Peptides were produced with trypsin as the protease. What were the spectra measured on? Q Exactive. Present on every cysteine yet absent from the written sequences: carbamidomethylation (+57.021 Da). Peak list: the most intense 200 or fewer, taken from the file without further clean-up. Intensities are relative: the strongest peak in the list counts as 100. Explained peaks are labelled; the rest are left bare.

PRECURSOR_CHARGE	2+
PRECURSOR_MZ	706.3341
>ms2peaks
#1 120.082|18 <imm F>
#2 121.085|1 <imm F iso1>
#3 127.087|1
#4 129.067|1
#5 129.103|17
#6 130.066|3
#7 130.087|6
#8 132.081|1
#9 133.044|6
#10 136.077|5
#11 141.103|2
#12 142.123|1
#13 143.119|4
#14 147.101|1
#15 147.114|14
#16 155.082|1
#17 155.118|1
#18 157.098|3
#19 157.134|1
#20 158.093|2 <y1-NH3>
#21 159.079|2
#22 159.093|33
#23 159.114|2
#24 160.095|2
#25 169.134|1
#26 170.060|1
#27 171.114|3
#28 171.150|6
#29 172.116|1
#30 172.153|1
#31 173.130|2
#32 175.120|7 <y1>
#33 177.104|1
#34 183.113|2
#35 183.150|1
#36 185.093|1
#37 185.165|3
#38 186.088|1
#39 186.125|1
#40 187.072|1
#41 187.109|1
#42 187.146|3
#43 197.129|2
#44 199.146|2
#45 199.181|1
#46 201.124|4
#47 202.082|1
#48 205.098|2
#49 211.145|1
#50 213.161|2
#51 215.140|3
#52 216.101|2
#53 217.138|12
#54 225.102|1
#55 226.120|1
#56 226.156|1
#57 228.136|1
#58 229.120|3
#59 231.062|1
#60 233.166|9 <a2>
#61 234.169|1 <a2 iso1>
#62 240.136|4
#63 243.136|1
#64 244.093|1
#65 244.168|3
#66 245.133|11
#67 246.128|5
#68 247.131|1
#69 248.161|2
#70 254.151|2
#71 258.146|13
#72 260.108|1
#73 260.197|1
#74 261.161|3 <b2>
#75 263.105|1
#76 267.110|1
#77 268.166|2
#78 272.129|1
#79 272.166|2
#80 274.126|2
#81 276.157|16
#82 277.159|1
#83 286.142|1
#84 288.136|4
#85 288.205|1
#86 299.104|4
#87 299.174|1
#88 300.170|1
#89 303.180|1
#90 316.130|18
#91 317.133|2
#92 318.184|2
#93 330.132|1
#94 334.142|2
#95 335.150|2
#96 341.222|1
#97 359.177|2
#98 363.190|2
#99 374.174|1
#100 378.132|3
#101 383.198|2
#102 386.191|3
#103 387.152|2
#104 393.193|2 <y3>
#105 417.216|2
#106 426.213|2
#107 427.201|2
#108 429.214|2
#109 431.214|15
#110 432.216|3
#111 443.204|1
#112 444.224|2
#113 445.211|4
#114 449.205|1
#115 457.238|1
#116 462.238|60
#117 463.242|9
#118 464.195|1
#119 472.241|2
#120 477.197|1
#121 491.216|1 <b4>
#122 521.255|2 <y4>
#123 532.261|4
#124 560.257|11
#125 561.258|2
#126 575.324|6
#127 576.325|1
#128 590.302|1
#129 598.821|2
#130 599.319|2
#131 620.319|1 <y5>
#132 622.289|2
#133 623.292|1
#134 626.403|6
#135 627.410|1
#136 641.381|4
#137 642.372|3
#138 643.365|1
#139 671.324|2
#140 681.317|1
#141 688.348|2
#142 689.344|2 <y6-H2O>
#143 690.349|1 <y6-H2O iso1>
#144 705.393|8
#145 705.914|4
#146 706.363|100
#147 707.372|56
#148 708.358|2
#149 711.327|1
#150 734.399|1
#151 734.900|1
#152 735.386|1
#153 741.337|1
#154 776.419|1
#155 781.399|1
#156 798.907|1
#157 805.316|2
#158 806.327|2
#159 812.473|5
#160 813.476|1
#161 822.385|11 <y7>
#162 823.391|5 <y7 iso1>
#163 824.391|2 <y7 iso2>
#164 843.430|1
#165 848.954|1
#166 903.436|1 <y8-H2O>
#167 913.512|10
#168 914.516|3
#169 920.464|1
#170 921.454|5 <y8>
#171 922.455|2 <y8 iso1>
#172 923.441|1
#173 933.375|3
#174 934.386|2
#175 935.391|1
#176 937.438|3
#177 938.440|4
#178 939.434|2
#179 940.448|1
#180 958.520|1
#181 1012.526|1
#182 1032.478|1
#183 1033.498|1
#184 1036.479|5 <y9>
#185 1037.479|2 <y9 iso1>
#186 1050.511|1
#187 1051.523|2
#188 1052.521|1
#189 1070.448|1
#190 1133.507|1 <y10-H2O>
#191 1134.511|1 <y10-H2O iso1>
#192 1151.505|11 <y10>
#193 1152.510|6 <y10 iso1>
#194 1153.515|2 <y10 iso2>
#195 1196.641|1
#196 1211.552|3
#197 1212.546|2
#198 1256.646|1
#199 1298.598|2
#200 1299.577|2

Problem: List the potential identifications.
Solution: LFDDVDSVQSMR
How sure: very strong

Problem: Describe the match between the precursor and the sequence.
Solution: Error in ppm: +6.2 (calculated m/z 706.3297).

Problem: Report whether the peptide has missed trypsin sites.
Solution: No missed sites.

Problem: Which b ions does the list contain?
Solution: b2 and b4.